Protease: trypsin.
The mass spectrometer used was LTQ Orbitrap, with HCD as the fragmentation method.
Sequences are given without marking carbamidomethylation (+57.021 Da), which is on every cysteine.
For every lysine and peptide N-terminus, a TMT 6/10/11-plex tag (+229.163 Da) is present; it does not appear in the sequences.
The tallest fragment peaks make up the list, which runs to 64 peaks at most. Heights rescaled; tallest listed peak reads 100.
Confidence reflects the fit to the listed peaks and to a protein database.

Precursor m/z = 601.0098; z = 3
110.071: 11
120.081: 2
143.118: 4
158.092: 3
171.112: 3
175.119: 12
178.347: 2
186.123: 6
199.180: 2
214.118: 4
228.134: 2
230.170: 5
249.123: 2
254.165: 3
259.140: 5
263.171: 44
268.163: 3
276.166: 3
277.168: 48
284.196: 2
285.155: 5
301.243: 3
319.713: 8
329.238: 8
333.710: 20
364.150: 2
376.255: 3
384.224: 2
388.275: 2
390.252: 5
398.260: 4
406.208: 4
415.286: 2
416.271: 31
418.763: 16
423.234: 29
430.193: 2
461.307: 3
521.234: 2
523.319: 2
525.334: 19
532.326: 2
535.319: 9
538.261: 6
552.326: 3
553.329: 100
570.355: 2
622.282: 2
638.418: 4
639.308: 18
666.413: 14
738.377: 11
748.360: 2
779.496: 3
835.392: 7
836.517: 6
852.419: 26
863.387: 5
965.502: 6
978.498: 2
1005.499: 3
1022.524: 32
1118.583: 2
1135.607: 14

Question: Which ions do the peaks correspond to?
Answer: 175.119 = y1 +R, 276.166 = y2 +T, 423.234 = y3 +F, 538.261 = y4 +D, 639.308 = y5 +T, 738.377 = y6 +V, 852.419 = y7 +N, 965.502 = y8 +I, 1022.524 = y9 +G, 1135.607 = y10 +L, 329.238 = b1 +V, 416.271 = b2 +S, 553.329 = b3 +H, 277.168 = b3^2, 666.413 = b4 +L, 333.710 = b4^2, 779.496 = b5 +L, 390.252 = b5^2, 836.517 = b6 +G, 418.763 = b6^2, 532.326 = b8^2 +IN, 158.092 = y1-17, 259.140 = y2-17, 406.208 = y3-17, 521.234 = y4-17, 622.282 = y5-17, 835.392 = y7-17, 1005.499 = y9-17, 1118.583 = y10-17, 398.260 = b2-18, 535.319 = b3-18, 268.163 = b3-18^2, 523.319 = b8-18^2, 301.243 = a1, 388.275 = a2, 525.334 = a3, 638.418 = a4, 143.118 = internal-LG-28, 171.112 = internal-LG, 186.123 = internal-NV-28, 214.118 = internal-NV, 228.134 = internal-IN, 249.123 = internal-FT, 284.196 = internal-LLG, 285.155 = internal-GIN, 364.150 = internal-TDF, 384.224 = internal-GINV, 430.193 = internal-NVTD, 110.071 = Imm-H, 120.081 = Imm-F, 230.170 = cleaved tag

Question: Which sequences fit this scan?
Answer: VSHLLGINVTDFTR 99%

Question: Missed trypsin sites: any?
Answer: It has none.

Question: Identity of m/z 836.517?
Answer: m/z 836.517 is assigned as b6, that is, the first 6 residues (VSHLLG), charge 1+.

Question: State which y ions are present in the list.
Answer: y1, y2, y3, y4, y5, y6, y7, y8, y9 and y10.